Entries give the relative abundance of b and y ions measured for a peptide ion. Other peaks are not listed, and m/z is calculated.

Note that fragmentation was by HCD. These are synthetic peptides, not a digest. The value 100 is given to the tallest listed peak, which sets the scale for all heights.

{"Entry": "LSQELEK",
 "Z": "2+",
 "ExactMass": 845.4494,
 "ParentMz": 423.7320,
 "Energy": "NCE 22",
 "ions": [[147.113,6,"y1"],[201.123,26,"b2"],[276.155,4,"y2"],[323.674,6,"y5++"],[329.182,1,"b3"],[367.190,3,"y6++"],[389.239,4,"y3"],[458.225,3,"b4"],[518.282,12,"y4"],[571.309,1,"b5"],[646.341,56,"y5"],[700.351,2,"b6"],[733.373,100,"y6"]]}

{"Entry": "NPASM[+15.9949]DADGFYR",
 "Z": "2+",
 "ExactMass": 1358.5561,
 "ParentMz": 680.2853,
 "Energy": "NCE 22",
 "ions": [[175.119,6,"y1"],[212.103,30,"b2"],[283.140,16,"b3"],[338.182,9,"y2"],[370.172,8,"b4"],[485.251,4,"y3"],[495.703,3,"y8++"],[517.208,3,"b5"],[539.219,5,"y9++"],[542.272,18,"y4"],[574.737,14,"y10++"],[623.264,100,"y11++"],[632.234,4,"b6"],[657.299,14,"y5"],[703.272,3,"b7"],[728.336,14,"y6"],[818.299,6,"b8"],[843.363,22,"y7"],[875.320,1,"b9"],[990.399,16,"y8"],[1022.388,3,"b10"],[1077.431,58,"y9"],[1148.468,16,"y10"],[1185.452,2,"b11"]]}

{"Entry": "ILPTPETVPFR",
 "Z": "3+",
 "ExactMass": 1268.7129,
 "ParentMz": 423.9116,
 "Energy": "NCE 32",
 "ions": [[175.119,22,"y1"],[210.124,15,"y3++"],[227.175,11,"b2"],[259.658,1,"y4++"],[310.182,1,"y5++"],[322.187,11,"y2"],[419.240,100,"y3"],[423.229,3,"y7++"],[518.309,8,"y4"],[619.356,17,"y5"],[748.399,11,"y6"],[845.452,3,"y7"]]}

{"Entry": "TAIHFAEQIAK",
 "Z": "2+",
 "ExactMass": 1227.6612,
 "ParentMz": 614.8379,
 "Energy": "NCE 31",
 "ions": [[147.113,32,"y1"],[173.092,27,"b2"],[218.150,27,"y2"],[286.176,4,"b3"],[331.234,6,"y3"],[423.235,23,"b4"],[449.725,13,"b8++"],[459.293,6,"y4"],[472.253,100,"y8++"],[528.795,29,"y9++"],[564.314,12,"y10++"],[570.303,14,"b5"],[588.335,6,"y5"],[641.341,4,"b6"],[659.372,23,"y6"],[770.383,9,"b7"],[806.441,58,"y7"],[898.442,28,"b8"],[943.500,37,"y8"],[1011.526,12,"b9"],[1056.584,7,"y9"],[1082.563,7,"b10"]]}

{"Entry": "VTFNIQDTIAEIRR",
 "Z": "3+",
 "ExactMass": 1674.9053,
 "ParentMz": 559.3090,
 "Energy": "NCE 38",
 "ions": [[175.119,29,"y1"],[201.123,24,"b2"],[222.656,4,"y3++"],[322.696,2,"y5++"],[331.220,2,"y2"],[379.238,4,"y6++"],[429.761,62,"y7++"],[444.304,13,"y3"],[462.235,2,"b4"],[487.275,18,"y8++"],[551.304,51,"y9++"],[573.347,4,"y4"],[607.846,51,"y10++"],[644.384,10,"y5"],[664.868,80,"y11++"],[738.402,100,"y12++"],[757.468,4,"y6"],[788.926,54,"y13++"],[858.516,13,"y7"],[973.543,8,"y8"],[1101.601,7,"y9"],[1214.685,1,"y10"]]}

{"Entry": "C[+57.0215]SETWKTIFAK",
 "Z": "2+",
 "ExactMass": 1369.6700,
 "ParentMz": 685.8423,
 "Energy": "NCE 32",
 "ions": [[147.113,100,"y1"],[218.150,80,"y2"],[248.070,38,"b2"],[365.218,32,"y3"],[377.113,31,"b3"],[478.302,9,"y4"],[579.350,36,"y5"],[605.827,10,"y10++"],[707.445,38,"y6"],[893.524,28,"y7"],[994.572,39,"y8"],[1123.615,13,"y9"]]}

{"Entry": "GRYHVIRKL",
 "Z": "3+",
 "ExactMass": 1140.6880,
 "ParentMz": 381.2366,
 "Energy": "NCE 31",
 "ions": [[132.102,8,"y1"],[214.130,24,"b2"],[257.630,37,"b4++"],[260.197,10,"y2"],[265.195,1,"y4++"],[307.164,6,"b5++"],[314.729,5,"y5++"],[377.193,10,"b3"],[383.258,6,"y6++"],[416.298,41,"y3"],[441.756,3,"b7++"],[505.804,5,"b8++"],[514.252,100,"b4"],[529.382,97,"y4"],[613.320,7,"b5"],[628.450,55,"y5"],[726.405,2,"b6"],[765.509,2,"y6"]]}

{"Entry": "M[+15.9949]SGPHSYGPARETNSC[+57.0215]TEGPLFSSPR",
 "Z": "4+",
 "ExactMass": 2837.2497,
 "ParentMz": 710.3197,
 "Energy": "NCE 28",
 "ions": [[175.119,2,"y1"],[235.075,2,"b2"],[263.608,1,"b5++"],[272.172,8,"y2"],[292.096,1,"b3"],[297.156,5,"y5++"],[353.698,1,"y6++"],[359.204,19,"y3"],[388.655,1,"b7++"],[402.224,65,"y7++"],[417.166,1,"b8++"],[430.735,26,"y8++"],[446.236,76,"y4"],[495.256,1,"y9++"],[501.221,5,"b14+++"],[526.208,3,"b5"],[530.232,13,"b15+++"],[545.780,3,"y10++"],[579.261,1,"b11++"],[593.304,100,"y5"],[617.258,1,"b17+++"],[625.795,1,"y11++"],[643.783,1,"b12++"],[660.272,2,"b18+++"],[669.311,1,"y12++"],[679.279,6,"b19+++"],[694.307,4,"b13++"],[706.388,23,"y6"],[711.630,3,"b20+++"],[749.325,2,"b21+++"],[751.328,15,"b14++"],[776.303,2,"b7"],[794.844,20,"b15++"],[803.441,44,"y7"],[827.358,1,"b23+++"],[833.325,2,"b8"],[860.462,46,"y8"],[874.859,20,"b16++"],[925.383,15,"b17++"],[989.505,12,"y9"],[989.905,24,"b18++"],[1001.415,1,"b10"],[1018.415,43,"b19++"],[1090.553,6,"y10"],[1123.484,6,"b21++"]]}

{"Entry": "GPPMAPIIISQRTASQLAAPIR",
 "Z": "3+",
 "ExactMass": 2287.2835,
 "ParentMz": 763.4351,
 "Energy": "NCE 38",
 "ions": [[155.081,56,"b2"],[175.119,29,"y1"],[252.134,28,"b3"],[383.175,8,"b4"],[385.256,11,"y3"],[454.212,17,"b5"],[456.293,7,"y4"],[527.330,6,"y5"],[640.414,2,"y6"],[699.894,5,"y13++"],[756.436,7,"y14++"],[812.978,7,"y15++"],[855.505,3,"y8"],[869.520,3,"y16++"],[918.047,100,"y17++"],[926.542,4,"y9"],[953.565,27,"y18++"],[1019.086,17,"y19++"],[1027.589,6,"y10"],[1067.612,81,"y20++"]]}

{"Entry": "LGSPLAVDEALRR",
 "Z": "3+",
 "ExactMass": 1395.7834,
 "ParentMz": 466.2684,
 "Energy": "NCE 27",
 "ions": [[171.113,15,"b2"],[175.119,3,"y1"],[258.145,7,"b3"],[258.174,2,"y4++"],[322.696,6,"y5++"],[355.198,1,"b4"],[380.209,3,"y6++"],[429.743,5,"y7++"],[465.262,32,"y8++"],[515.341,1,"y4"],[521.804,26,"y9++"],[570.330,66,"y10++"],[613.846,36,"y11++"],[642.357,100,"y12++"],[644.384,4,"y5"],[759.411,1,"y6"]]}